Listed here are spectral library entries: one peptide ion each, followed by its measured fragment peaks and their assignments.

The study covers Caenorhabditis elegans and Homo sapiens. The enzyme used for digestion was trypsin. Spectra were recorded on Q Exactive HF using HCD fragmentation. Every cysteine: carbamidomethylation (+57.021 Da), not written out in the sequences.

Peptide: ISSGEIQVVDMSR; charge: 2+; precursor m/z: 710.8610
1) 101.071   36 = Imm-Q
2) 102.055   29 = Imm-E
3) 110.072   61
4) 120.081   64
5) 126.055   26
6) 129.066   18
7) 129.103   56
8) 130.086   33
9) 136.076   88
10) 138.055   19
11) 141.102   13
12) 143.118   29
13) 144.065   19
14) 145.060   14 = int(SG)
15) 147.077   20
16) 147.113   50
17) 169.097   27
18) 169.133   18
19) 171.113   19
20) 173.129   61 = a2
21) 175.119   75 = y1
22) 183.113   37 = b2-H2O
23) 186.076   18
24) 186.124   46
25) 187.071   26 = int(GE)
26) 187.108   15
27) 187.144   19
28) 197.129   23
29) 200.103   15
30) 201.124   54 = b2
31) 204.086   20
32) 214.119   26
33) 215.139   26 = int(EI-CO)
34) 228.134   29 = int(QV)
35) 234.145   17
36) 242.150   32 = int(IQ)
37) 243.134   18 = int(EI)
38) 244.130   26
39) 244.164   21
40) 246.156   24
41) 262.150   18 = y2
42) 270.143   22 = b3-H2O
43) 274.103   48 = int(SGE)
44) 300.157   17 = int(GEI)
45) 361.136   42 = int(SSGE)
46) 387.186   16 = int(SGEI)
47) 393.191   69 = y3
48) 446.224   15 = a5
49) 456.208   15 = b5-H2O
50) 474.216   27 = b5
51) 508.218   46 = y4
52) 607.287   71 = y5
53) 617.324   19
54) 706.357   88 = y6
55) 816.396   18 = y7-H2O
56) 817.392   35 = y7-NH3
57) 834.418   100 = y7
58) 873.439   13
59) 944.492   22
60) 947.500   80 = y8
61) 1076.543   19 = y9
62) 1133.566   31 = y10
63) 1220.601   59 = y11
64) 1307.630   47 = y12
Match probability: 99%

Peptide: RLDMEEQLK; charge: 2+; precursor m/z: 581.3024
1) 84.045   13 = Imm-E-H2O
2) 84.081   20 = Imm-K-NH3
3) 86.097   49 = Imm-L/I
4) 101.071   21 = Imm-Q
5) 102.056   11 = Imm-E
6) 110.071   7
7) 119.082   12
8) 120.081   15
9) 128.071   4
10) 129.066   11
11) 129.102   26 = y1-H2O
12) 130.086   20 = y1-NH3
13) 136.076   7
14) 142.123   3
15) 143.082   4
16) 143.118   6
17) 147.113   37 = y1
18) 157.061   4
19) 169.097   3
20) 171.077   4
21) 171.112   3
22) 173.128   4
23) 175.119   7
24) 183.113   4
25) 185.092   3
26) 185.129   21
27) 187.144   100
28) 201.123   12
29) 203.066   5
30) 207.079   4
31) 213.087   4
32) 213.124   6
33) 215.139   17
34) 219.134   5
35) 229.118   3
36) 233.165   4
37) 234.144   6
38) 235.075   3
39) 239.149   4
40) 240.134   4
41) 247.129   4
42) 257.161   8
43) 258.145   11
44) 260.198   8 = y2
45) 261.160   3
46) 262.164   3
47) 275.170   7
48) 335.190   4
49) 343.197   4
50) 385.220   7 = b3
51) 388.256   4 = y3
52) 436.240   4
53) 502.297   3
54) 516.260   6 = b4
55) 551.267   7
56) 572.787   5 = prec-NH3^2+
57) 645.302   12 = b5
58) 664.349   5
59) 746.349   4 = a6
60) 774.347   15 = b6
61) 791.363   3
62) 902.403   19 = b7
63) 987.485   9 = y8-H2O
64) 1015.472   4
Match probability: 99%

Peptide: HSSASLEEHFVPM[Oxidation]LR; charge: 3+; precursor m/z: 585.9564
1) 129.103   46
2) 130.087   28
3) 136.076   46
4) 143.118   15
5) 147.113   66
6) 157.098   19
7) 158.093   15 = y1-NH3
8) 159.077   15
9) 159.092   42
10) 171.114   19
11) 173.128   40
12) 175.119   67 = y1
13) 181.096   26
14) 183.150   18
15) 185.165   19
16) 197.104   22 = a2
17) 199.109   21
18) 201.124   33
19) 209.092   14
20) 215.140   16
21) 221.103   15
22) 225.099   85 = b2
23) 228.099   15
24) 229.120   15
25) 244.165   28
26) 249.099   18
27) 262.141   24
28) 267.109   21
29) 268.130   25
30) 288.204   14 = y2
31) 315.134   16
32) 358.255   18
33) 359.257   24
34) 426.247   25 = y7-CH4SO^2+
35) 451.270   14
36) 458.250   26 = y7^2+
37) 468.295   95 = y4-CH4SO
38) 470.200   16 = b5
39) 475.722   19
40) 476.275   19
41) 480.713   37 = b9-H2O^2+
42) 489.717   56 = b9^2+
43) 532.291   74 = y4
44) 541.352   19
45) 558.626   16
46) 563.256   21 = b10^2+
47) 564.623   29 = prec-CH4SO^3+
48) 565.270   24 = b6-H2O
49) 567.363   70 = y5-CH4SO
50) 583.287   22 = b6
51) 631.359   43 = y5
52) 712.328   28 = b7
53) 714.430   100 = y6-CH4SO
54) 734.389   16
55) 777.906   22 = y14-CH4SO^2+
56) 778.429   60 = y6
57) 809.904   18 = y14^2+
58) 813.380   17 = a8
59) 823.361   30 = b8-H2O
60) 832.452   15
61) 841.369   58 = b8
62) 851.494   37 = y7-CH4SO
63) 915.494   19 = y7
64) 980.543   17
Match probability: 99%